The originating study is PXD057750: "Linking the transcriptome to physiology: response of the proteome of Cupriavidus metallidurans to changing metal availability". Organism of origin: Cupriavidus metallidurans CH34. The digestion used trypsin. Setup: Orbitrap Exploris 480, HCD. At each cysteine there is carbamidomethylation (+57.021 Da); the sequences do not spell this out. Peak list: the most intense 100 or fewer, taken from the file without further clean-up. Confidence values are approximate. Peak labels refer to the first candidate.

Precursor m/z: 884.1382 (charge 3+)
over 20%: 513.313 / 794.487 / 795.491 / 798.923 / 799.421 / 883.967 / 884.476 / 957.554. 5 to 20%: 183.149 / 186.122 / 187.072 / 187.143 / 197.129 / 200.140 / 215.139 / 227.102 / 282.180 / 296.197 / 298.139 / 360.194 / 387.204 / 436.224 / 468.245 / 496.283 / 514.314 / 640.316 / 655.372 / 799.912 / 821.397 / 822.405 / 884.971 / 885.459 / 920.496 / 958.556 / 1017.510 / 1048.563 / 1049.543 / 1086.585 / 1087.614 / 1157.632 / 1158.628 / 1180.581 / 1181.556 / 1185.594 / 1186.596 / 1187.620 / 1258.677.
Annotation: [(187.07, "internal AD"), (187.14, "internal IT-CO"), (197.13, "internal VP"), (215.14, "internal IT"), (282.18, "internal PAL"), (296.20, "internal VPV"), (360.19, "internal PVY"), (496.28, "y5-NH3"), (513.31, "y5"), (514.31, "y5 isotope"), (794.49, "y8"), (795.49, "y8 isotope"), (821.40, "b8"), (822.41, "b8 isotope"), (957.55, "y9"), (958.56, "y9 isotope"), (1017.51, "b10"), (1086.59, "y10"), (1157.63, "y11"), (1158.63, "y11 isotope"), (1180.58, "b11"), (1258.68, "y12")]
Possible identities:
- MGSFLADVPVYVITAEYPALPGLAR	90%
Mods: none
Monoisotopic mass: 2649.3876 Da
Precursor mass error: +1.9 ppm
Cleavages seen: 9 of 24
Measured neutral mass: 2649.393 Da